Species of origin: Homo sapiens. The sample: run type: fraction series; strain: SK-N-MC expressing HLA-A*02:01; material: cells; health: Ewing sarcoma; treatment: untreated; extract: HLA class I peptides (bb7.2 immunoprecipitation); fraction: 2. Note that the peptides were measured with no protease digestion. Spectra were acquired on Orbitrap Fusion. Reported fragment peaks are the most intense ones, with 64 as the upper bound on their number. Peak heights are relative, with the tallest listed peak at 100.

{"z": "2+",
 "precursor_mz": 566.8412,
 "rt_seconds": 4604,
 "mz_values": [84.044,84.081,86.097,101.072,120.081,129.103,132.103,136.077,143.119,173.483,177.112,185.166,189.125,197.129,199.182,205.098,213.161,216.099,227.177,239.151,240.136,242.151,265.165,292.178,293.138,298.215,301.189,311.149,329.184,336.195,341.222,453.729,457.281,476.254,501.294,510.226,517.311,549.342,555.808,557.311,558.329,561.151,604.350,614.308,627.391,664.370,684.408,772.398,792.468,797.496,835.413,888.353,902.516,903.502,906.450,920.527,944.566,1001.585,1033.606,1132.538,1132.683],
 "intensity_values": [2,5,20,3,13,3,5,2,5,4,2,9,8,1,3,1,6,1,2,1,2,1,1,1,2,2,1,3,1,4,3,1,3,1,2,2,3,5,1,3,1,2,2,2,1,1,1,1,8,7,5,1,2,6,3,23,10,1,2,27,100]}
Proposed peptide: VLQKTGGLFGL
Probability correct: 99%
PTMs: none
Elemental formula: C53H89N13O14
Monoisotopic mass: 1131.6652 Da
Precursor error: +2.3 ppm
Share of listed intensity explained: 72%
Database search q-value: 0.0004
From protein: Geranylgeranyl pyrophosphate synthase (GGPS1, O95749)
Organism: Homo sapiens
Order not shown by the fragments: T5-G6
Peaks accounted for: 1132.683 parent; 920.527 y9; 86.097 L/I immonium; 120.081 F immonium; 944.566 b9; 185.166 a2; 189.125 y2; 792.468 y8; 797.496 b8; 213.161 b2; 903.502 y9-NH3; 132.103 y1; 84.081 K-NH3 immonium; 336.195 y3; 101.072 Q immonium; 341.222 b3; 517.311 y10^2+; 501.294 b10^2+; 902.516 y9-H2O; 84.044 Q-NH3 immonium; 1033.606 y10; 216.099 int(TGG); 664.370 y7; 1001.585 b10; 627.391 b6; 684.408 b7; 329.184 int(TGGL); 558.329 parent-NH3^2+